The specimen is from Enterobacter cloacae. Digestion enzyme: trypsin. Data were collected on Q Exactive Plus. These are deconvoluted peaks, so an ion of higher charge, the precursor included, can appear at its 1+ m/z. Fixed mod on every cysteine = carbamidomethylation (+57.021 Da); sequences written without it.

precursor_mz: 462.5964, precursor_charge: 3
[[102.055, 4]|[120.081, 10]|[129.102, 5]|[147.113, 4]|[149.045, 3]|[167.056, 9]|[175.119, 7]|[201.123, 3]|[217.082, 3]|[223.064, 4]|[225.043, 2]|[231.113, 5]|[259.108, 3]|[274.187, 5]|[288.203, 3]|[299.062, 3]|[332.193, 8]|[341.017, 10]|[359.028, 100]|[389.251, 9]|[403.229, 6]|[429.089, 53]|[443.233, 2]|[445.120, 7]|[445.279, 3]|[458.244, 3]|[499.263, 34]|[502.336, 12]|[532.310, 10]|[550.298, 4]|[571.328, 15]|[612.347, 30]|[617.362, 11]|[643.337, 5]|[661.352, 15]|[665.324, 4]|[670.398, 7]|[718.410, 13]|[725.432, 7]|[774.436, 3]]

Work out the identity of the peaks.
y1 147.113
y3 332.193
y4 445.279
y5 532.310
y6 661.352
y7 774.436
b4 499.263
b5 612.347
b6 725.432
y1-18 129.102
y6-18 643.337
imm(E) 102.055

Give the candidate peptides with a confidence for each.
RNLDLLESLGQK
Chance of being right: 0.99
Other possibilities: none in contention

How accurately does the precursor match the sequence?
That is an error of 0.0 ppm, since the calculated m/z is 462.5964.

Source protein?
Protein lysine acetyltransferase (pat, A0A7H8UE80), residues 81 to 92.

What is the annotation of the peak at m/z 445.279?
mz=445.279; ion=y4; description=the last 4 residues (LGQK), charge 1+